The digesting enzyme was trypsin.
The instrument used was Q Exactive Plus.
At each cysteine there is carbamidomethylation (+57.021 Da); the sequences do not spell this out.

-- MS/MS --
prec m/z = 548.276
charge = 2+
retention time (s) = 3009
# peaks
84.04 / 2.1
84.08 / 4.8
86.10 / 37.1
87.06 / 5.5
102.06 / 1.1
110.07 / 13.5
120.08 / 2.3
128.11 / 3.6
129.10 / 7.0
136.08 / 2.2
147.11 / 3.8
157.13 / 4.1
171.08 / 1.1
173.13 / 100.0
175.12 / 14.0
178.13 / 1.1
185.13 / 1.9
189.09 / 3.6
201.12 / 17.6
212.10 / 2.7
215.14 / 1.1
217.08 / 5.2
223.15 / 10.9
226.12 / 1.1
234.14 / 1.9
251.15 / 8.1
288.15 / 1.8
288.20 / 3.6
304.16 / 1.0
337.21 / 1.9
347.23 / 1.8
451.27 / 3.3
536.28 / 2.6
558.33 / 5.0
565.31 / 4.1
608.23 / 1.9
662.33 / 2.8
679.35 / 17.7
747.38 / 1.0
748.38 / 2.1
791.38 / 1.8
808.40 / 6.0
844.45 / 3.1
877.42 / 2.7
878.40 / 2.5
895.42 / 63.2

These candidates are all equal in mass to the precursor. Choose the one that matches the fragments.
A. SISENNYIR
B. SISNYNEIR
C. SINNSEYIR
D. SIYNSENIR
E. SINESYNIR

A, sequence SISENNYIR. Matches (b and y ions) = 9 for A, 6 for B, 5 for C, 4 for D and 5 for E.

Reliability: high, 99%
Marked peaks:
175.12  y1
288.20  y2
451.27  y3
565.31  y4
679.35  y5
808.40  y6
895.42  y7
201.12  b2
288.15  b3
662.33  y5-17
877.42  y7-18
878.40  y7-17
173.13  a2
189.09  internal-SE-28
217.08  internal-SE
84.04  immonium E-18
86.10  immonium L/I
87.06  immonium N
102.06  immonium E
136.08  immonium Y